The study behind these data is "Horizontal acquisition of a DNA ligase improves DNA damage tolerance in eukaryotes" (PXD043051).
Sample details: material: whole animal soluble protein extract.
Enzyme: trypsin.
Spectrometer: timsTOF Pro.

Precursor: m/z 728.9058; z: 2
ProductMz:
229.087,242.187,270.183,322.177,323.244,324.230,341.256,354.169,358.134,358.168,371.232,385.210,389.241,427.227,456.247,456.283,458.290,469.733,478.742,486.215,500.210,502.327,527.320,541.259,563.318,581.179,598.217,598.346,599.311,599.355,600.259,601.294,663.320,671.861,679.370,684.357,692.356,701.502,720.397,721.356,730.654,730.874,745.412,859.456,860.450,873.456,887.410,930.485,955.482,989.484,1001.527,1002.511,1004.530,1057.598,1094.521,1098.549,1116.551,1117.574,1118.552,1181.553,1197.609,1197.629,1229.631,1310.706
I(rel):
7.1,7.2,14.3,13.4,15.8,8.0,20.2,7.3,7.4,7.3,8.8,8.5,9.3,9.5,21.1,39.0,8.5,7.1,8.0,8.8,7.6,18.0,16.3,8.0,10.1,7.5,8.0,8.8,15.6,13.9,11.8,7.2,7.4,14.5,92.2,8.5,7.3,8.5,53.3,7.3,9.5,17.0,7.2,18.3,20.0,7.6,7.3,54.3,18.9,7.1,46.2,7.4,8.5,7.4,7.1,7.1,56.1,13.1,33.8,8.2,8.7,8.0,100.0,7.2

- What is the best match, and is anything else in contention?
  {"VKLDAANNELELK": "confident"}

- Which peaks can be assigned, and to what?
  y2-H2O 242.187; b3-H2O 323.244; b3-NH3 324.230; b3 341.256; int. NNE 358.134; y3-H2O 371.232; y3 389.241; b4 456.283; b9-NH3++ 469.733; y4 502.327; b5 527.320; b11++ 599.311; y12++ 679.370; p-NH3++ 720.397; y6 745.412; y7 859.456; y8 930.485; b9 955.482; y9 1001.527; y10-H2O 1098.549; y10 1116.551; b11 1197.609; y11 1229.631; b12 1310.706

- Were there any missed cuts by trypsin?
  1 altogether: after K2.

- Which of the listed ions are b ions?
  b3, b4, b5, b9, b11 and b12.